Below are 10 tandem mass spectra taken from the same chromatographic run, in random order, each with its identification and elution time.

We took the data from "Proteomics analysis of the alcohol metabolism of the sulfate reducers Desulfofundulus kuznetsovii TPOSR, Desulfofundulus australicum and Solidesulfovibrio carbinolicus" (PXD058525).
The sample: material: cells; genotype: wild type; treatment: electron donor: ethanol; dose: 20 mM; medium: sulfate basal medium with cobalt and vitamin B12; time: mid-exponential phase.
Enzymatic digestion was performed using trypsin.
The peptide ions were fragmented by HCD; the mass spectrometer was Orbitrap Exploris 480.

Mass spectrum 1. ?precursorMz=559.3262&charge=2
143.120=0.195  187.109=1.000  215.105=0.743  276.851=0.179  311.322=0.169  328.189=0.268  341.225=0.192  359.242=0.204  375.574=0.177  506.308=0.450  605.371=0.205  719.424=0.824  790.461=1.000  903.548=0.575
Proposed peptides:
1. DVLANVFALR [0.99]
Fragment ions: 187.109 = a2; 215.105 = b2; 328.189 = b3; 359.242 = y3; 506.308 = y4; 719.424 = y6; 790.461 = y7; 903.548 = y8
Recorded at 39.0 min

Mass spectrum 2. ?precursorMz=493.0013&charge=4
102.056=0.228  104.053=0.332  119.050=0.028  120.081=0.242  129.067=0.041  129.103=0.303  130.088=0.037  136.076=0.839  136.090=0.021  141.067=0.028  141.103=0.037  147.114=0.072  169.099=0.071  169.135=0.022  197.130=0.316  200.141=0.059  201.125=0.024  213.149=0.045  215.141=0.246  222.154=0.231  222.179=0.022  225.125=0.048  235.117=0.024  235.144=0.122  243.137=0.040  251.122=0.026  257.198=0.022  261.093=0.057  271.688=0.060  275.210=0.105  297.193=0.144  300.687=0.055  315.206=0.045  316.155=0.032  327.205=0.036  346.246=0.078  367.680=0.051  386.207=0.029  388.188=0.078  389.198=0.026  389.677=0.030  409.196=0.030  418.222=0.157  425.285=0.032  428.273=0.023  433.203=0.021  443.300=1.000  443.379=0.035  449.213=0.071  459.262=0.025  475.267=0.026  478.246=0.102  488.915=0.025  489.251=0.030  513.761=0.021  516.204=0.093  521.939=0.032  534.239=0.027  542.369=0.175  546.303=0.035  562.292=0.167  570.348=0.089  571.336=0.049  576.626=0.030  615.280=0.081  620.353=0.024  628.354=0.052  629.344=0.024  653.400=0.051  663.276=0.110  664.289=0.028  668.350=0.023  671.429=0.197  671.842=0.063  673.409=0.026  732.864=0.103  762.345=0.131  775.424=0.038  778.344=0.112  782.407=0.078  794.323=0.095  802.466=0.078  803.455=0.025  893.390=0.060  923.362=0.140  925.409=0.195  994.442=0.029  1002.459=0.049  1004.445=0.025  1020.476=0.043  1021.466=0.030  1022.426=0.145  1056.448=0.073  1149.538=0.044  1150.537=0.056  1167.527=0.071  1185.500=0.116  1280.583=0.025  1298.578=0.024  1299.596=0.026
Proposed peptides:
1. ELYVERDDFMEVPAKK [0.99]
Fragment ions: 102.056 = a1; 104.053 = M immonium; 120.081 = F immonium; 129.103 = y1-H2O; 130.088 = y1-NH3; 136.076 = Y immonium; 141.103 = internal-PA-CO; 147.114 = y1; 169.099 = internal-PA; 169.135 = internal-VP-CO; 197.130 = internal-VP; 200.141 = internal-AK; 215.141 = a2; 222.154 = y4^2; 225.125 = b2-H2O; 243.137 = b2; 257.198 = y2-H2O; 261.093 = internal-ME; 271.688 = y5^2; 275.210 = y2; 297.193 = internal-PAK; 327.205 = y6-H2O^2; 346.246 = y3; 388.188 = b3-H2O; 443.300 = y4; 475.267 = y8^2; 488.915 = y12^3; 489.251 = y12^3 isotope; 521.939 = y13^3; 542.369 = y5; 653.400 = y6-H2O; 668.350 = y11^2; 732.864 = y12^2; 782.407 = y13^2; 802.466 = y7; 1002.459 = b8-H2O; 1020.476 = b8; 1149.538 = b9-H2O; 1150.537 = b9-H2O isotope; 1167.527 = b9; 1280.583 = b10-H2O; 1298.578 = b10
Recorded at 23.8 min

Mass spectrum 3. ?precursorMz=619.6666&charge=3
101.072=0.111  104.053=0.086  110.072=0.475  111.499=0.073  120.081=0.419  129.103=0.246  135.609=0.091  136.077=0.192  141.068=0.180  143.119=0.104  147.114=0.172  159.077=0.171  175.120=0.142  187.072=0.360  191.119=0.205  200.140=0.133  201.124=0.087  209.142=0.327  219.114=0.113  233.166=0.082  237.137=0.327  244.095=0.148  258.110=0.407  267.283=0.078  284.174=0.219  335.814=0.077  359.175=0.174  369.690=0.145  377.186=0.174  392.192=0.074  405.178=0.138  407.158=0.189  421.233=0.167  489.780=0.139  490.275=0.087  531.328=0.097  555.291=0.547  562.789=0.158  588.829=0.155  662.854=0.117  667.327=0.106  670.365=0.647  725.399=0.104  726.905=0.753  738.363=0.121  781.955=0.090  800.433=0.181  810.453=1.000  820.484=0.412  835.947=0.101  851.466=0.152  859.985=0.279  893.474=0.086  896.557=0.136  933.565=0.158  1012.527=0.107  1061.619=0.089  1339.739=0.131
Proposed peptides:
1. ADAFIYDQISIAKHHK [0.99]
Fragment ions: 101.072 = Q immonium; 110.072 = H immonium; 120.081 = F immonium; 129.103 = y1-H2O; 136.077 = Y immonium; 147.114 = y1; 159.077 = a2; 187.072 = b2; 191.119 = internal-AF-CO; 200.140 = internal-AK; 201.124 = internal-IS; 219.114 = internal-AF; 244.095 = internal-DQ; 258.110 = b3; 284.174 = y2; 377.186 = a4; 405.178 = b4; 407.158 = internal-YDQ; 421.233 = y3; 588.829 = y10^2; 670.365 = y11^2; 726.905 = y12^2; 800.433 = y13^2; 820.484 = y7; 835.947 = y14^2; 893.474 = y15^2; 933.565 = y8; 1061.619 = y9
Recorded at 22.4 min

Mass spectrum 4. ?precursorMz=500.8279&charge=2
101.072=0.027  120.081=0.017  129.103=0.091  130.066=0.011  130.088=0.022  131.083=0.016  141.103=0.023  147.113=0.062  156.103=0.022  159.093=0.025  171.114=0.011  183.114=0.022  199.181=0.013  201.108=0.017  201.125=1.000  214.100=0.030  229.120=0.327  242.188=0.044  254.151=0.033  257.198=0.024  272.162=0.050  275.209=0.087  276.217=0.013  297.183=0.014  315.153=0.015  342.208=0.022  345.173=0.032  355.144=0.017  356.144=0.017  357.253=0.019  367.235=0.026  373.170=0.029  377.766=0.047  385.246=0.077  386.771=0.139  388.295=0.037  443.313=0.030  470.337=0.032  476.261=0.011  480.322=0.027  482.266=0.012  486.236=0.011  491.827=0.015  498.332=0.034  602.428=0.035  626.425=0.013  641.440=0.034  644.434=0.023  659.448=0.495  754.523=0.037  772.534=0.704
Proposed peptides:
1. DILGTLLKK [0.99]
Fragment ions: 129.103 = y1-H2O; 130.088 = y1-NH3; 147.113 = y1; 171.114 = internal-LG; 201.125 = a2; 229.120 = b2; 242.188 = internal-LK; 254.151 = internal-LGT-H2O; 257.198 = y2-H2O; 272.162 = internal-LGT; 275.209 = y2; 342.208 = b3; 377.766 = y7-H2O^2; 385.246 = internal-ILGT; 386.771 = y7^2; 388.295 = y3; 443.313 = y8^2; 482.266 = b5-H2O; 602.428 = y5; 641.440 = y6-H2O; 659.448 = y6; 754.523 = y7-H2O; 772.534 = y7
Recorded at 30.3 min

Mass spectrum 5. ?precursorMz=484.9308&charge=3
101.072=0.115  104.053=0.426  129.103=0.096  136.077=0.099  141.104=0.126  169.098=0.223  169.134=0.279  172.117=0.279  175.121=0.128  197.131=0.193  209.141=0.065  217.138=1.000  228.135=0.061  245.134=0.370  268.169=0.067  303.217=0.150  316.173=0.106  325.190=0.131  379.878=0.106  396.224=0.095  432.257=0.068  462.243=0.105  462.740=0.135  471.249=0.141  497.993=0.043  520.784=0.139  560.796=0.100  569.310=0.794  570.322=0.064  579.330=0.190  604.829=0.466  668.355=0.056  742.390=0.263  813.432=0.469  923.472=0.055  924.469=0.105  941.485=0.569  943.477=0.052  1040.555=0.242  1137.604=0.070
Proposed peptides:
1. MLAPVQAYFEKR [0.99]
Fragment ions: 101.072 = Q immonium; 104.053 = M immonium; 136.077 = Y immonium; 141.104 = internal-AP-CO; 169.098 = internal-AP; 169.134 = internal-PV-CO; 175.121 = y1; 197.131 = internal-PV; 217.138 = a2; 228.135 = internal-VQ; 245.134 = b2; 268.169 = internal-APV; 303.217 = y2; 316.173 = b3; 325.190 = internal-PVQ; 379.878 = y9^3; 396.224 = internal-APVQ; 432.257 = y3; 462.243 = y7-H2O^2; 462.740 = y7-NH3^2; 471.249 = y7^2; 520.784 = y8^2; 560.796 = y9-NH3^2; 569.310 = y9^2; 579.330 = y4; 604.829 = y10^2; 742.390 = y5; 813.432 = y6; 923.472 = y7-H2O; 924.469 = y7-NH3; 941.485 = y7; 1040.555 = y8; 1137.604 = y9
Recorded at 28.1 min

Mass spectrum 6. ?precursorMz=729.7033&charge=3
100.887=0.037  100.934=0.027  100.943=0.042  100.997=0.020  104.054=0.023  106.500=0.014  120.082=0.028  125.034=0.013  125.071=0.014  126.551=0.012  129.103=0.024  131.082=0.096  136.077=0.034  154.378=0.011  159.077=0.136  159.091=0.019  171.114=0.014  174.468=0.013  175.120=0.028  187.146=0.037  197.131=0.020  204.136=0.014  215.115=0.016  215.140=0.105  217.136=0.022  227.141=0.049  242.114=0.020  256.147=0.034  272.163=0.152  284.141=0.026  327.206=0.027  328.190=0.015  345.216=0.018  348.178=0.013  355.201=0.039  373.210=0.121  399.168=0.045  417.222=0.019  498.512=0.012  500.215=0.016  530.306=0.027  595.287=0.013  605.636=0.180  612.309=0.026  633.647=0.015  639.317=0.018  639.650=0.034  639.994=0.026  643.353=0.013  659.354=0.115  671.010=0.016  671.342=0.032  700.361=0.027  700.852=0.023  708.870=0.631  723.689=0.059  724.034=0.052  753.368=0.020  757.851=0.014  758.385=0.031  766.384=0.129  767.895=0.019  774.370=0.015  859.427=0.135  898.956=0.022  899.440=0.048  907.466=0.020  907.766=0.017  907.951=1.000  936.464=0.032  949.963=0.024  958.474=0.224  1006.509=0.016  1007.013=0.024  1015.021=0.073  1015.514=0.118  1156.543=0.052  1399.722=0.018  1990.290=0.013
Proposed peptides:
1. SALTPWDPFRELDELQNR [0.99]
Fragment ions: 120.082 = F immonium; 131.082 = a2; 159.077 = b2; 159.091 = W immonium; 175.120 = y1; 187.146 = internal-LT-CO; 197.131 = internal-LT-H2O; 215.140 = internal-LT; 256.147 = internal-PW-CO; 272.163 = b3; 284.141 = internal-PW; 345.216 = a4; 355.201 = b4-H2O; 373.210 = b4; 399.168 = internal-PWD; 417.222 = y3; 500.215 = internal-TPWD; 530.306 = y4; 639.317 = y15^3; 639.650 = y15^3 isotope; 659.354 = y5; 700.361 = y11-NH3^2; 708.870 = y11^2; 723.689 = p-H2O^3; 724.034 = p-NH3^3; 753.368 = b7-H2O; 758.385 = internal-PFRELD; 766.384 = y12^2; 774.370 = y6; 859.427 = y13^2; 898.956 = y14-H2O^2; 899.440 = y14-NH3^2; 907.951 = y14^2; 949.963 = b16^2; 958.474 = y15^2; 1006.509 = y16-NH3^2; 1007.013 = b17^2; 1015.021 = y16^2; 1015.514 = b9; 1399.722 = y11-NH3
Recorded at 42.0 min

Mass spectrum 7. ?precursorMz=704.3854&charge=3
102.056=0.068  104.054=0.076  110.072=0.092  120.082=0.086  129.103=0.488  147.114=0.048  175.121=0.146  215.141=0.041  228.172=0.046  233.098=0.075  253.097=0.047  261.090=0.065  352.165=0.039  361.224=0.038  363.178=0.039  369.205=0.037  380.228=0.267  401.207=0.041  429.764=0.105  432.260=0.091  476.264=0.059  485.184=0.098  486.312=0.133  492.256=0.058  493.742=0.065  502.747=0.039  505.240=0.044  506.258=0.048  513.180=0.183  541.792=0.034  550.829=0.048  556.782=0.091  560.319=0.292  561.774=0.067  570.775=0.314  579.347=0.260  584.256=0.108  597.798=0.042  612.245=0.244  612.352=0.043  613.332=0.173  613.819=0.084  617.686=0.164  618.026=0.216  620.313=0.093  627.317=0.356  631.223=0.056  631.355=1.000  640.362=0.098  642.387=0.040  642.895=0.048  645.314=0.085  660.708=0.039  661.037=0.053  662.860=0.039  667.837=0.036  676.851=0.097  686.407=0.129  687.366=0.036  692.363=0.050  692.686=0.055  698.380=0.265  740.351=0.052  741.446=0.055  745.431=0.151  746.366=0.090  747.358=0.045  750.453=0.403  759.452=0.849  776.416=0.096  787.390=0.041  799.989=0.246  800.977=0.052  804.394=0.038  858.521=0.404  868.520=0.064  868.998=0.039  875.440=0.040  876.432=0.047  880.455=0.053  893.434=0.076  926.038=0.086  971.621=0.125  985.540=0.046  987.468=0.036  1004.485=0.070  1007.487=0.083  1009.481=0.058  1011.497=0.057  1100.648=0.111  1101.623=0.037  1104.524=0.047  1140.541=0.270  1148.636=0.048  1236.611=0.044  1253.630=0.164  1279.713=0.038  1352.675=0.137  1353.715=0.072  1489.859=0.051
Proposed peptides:
1. MEDHVKSALEIVKAQASVR [0.99]
Fragment ions: 102.056 = E immonium; 104.054 = M immonium; 110.072 = H immonium; 175.121 = y1; 228.172 = internal-VK; 233.098 = a2; 253.097 = internal-DH; 261.090 = b2; 352.165 = internal-DHV; 361.224 = y3; 380.228 = y7^2; 401.207 = internal-SALE; 429.764 = y8^2; 432.260 = y4; 485.184 = a4; 486.312 = y9^2; 506.258 = b9^2; 513.180 = b4; 550.829 = y10^2; 560.319 = y5; 561.774 = b10-H2O^2; 570.775 = b10^2; 579.347 = y16^3; 584.256 = a5; 612.245 = b5; 617.686 = y17^3; 618.026 = y17^3 isotope; 627.317 = b11^2; 631.355 = y6; 642.895 = y12^2; 660.708 = y18^3; 661.037 = y18^3 isotope; 676.851 = b12^2; 686.407 = y13^2; 698.380 = p-H2O^3; 740.351 = b6; 741.446 = y7-H2O; 750.453 = y14^2; 759.452 = y7; 776.416 = b14^2; 799.989 = y15^2; 858.521 = y8; 868.520 = y16^2; 926.038 = y17^2; 1011.497 = b9; 1100.648 = y10; 1140.541 = b10; 1236.611 = b11-NH3; 1253.630 = b11
Recorded at 25.1 min

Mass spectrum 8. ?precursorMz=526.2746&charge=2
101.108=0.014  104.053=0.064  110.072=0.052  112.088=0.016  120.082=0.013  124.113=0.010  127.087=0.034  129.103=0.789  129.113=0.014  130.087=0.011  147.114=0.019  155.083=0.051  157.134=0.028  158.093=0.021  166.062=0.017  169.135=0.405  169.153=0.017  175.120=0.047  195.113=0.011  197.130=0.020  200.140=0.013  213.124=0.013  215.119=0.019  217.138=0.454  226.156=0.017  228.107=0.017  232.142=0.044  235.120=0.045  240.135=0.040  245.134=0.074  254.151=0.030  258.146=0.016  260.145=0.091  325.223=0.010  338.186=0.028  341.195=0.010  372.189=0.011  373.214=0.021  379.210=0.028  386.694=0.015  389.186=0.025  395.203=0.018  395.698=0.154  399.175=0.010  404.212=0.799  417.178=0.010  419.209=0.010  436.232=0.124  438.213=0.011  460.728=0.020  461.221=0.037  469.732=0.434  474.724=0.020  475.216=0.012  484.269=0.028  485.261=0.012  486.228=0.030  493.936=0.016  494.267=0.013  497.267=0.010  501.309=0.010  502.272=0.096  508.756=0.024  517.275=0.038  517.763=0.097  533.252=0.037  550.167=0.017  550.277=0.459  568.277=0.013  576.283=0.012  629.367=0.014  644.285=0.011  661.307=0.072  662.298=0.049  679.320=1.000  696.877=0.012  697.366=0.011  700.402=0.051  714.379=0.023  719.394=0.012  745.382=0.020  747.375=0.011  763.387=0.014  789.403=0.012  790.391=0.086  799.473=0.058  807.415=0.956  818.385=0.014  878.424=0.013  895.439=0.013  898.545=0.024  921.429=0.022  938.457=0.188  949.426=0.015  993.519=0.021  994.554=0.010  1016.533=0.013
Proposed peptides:
1. LMKENGFGR [0.99]
Fragment ions: 101.108 = K immonium; 104.053 = M immonium; 112.088 = R-NH3 immonium; 120.082 = F immonium; 129.113 = R immonium; 158.093 = y1-NH3; 175.120 = y1; 217.138 = a2; 232.142 = y2; 240.135 = internal-KE-H2O; 245.134 = b2; 258.146 = internal-KE; 260.145 = internal-MK; 372.189 = internal-KEN; 379.210 = y3; 389.186 = internal-MKE; 395.203 = y7-H2O^2; 395.698 = y7-NH3^2; 404.212 = y7^2; 419.209 = y4-NH3; 436.232 = y4; 460.728 = y8-H2O^2; 461.221 = y8-NH3^2; 469.732 = y8^2; 502.272 = b4; 517.763 = p-NH3^2; 533.252 = y5-NH3; 550.277 = y5; 661.307 = y6-H2O; 662.298 = y6-NH3; 679.320 = y6; 789.403 = y7-H2O; 790.391 = y7-NH3; 807.415 = y7; 921.429 = y8-NH3; 938.457 = y8
Recorded at 10.7 min

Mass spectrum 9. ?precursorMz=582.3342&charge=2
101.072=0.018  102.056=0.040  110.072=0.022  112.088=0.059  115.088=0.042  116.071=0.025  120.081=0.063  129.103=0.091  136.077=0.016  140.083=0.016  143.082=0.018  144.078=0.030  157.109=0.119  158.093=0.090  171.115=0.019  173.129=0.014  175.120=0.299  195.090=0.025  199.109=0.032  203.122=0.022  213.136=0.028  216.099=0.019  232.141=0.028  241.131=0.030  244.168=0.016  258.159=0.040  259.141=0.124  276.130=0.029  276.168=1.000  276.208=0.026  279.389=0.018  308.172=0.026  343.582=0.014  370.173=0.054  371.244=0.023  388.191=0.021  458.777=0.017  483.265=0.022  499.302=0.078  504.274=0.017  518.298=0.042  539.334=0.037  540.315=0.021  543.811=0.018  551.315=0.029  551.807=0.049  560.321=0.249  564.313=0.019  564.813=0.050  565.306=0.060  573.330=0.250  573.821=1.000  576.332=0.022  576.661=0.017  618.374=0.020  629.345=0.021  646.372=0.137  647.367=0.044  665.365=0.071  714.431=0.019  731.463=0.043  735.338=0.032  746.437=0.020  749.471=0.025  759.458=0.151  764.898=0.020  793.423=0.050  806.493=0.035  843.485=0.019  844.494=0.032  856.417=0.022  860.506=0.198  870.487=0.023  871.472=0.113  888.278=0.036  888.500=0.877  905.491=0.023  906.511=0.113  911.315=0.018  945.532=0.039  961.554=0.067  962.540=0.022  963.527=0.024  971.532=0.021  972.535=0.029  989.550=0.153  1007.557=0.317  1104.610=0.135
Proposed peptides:
1. RTLQFLETR [0.99]
Fragment ions: 101.072 = Q immonium; 102.056 = E immonium; 112.088 = R-NH3 immonium; 120.081 = F immonium; 157.109 = y1-H2O; 158.093 = y1-NH3; 175.120 = y1; 241.131 = b2-NH3; 258.159 = b2; 259.141 = y2-NH3; 276.168 = y2; 371.244 = b3; 388.191 = y3-NH3; 499.302 = b4; 518.298 = y4; 573.330 = p-H2O^2; 573.821 = p-NH3^2; 618.374 = a5; 629.345 = b5-NH3; 646.372 = b5; 665.365 = y5; 731.463 = a6; 759.458 = b6; 793.423 = y6; 860.506 = a7; 870.487 = b7-H2O; 871.472 = b7-NH3; 888.500 = b7; 906.511 = y7; 961.554 = a8; 971.532 = b8-H2O; 989.550 = b8; 1007.557 = y8
Recorded at 20.4 min

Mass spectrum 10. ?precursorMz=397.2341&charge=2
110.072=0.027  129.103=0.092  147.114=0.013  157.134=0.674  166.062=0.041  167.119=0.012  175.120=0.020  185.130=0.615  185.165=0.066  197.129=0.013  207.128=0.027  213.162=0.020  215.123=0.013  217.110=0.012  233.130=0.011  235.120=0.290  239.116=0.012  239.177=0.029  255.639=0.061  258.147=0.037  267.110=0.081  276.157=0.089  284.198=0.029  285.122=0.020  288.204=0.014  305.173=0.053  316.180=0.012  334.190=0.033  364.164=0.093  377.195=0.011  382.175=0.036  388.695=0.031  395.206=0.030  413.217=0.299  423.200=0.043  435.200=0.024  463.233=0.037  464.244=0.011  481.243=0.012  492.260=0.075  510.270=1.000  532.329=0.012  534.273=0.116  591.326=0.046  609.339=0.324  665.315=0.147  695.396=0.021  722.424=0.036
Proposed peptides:
1. ALVPHEK [0.99]
Fragment ions: 110.072 = H immonium; 129.103 = y1-H2O; 147.114 = y1; 157.134 = a2; 167.119 = b2-H2O; 185.130 = b2; 185.165 = internal-LV-CO; 197.129 = internal-VP; 213.162 = internal-LV; 235.120 = internal-PH; 239.116 = internal-HE-CO; 255.639 = y4^2; 258.147 = y2-H2O; 267.110 = internal-HE; 276.157 = y2; 284.198 = b3; 305.173 = y5^2; 334.190 = internal-VPH; 364.164 = internal-PHE; 395.206 = y3-H2O; 413.217 = y3; 463.233 = internal-VPHE; 492.260 = y4-H2O; 510.270 = y4; 591.326 = y5-H2O; 609.339 = y5; 722.424 = y6
Recorded at 6.8 min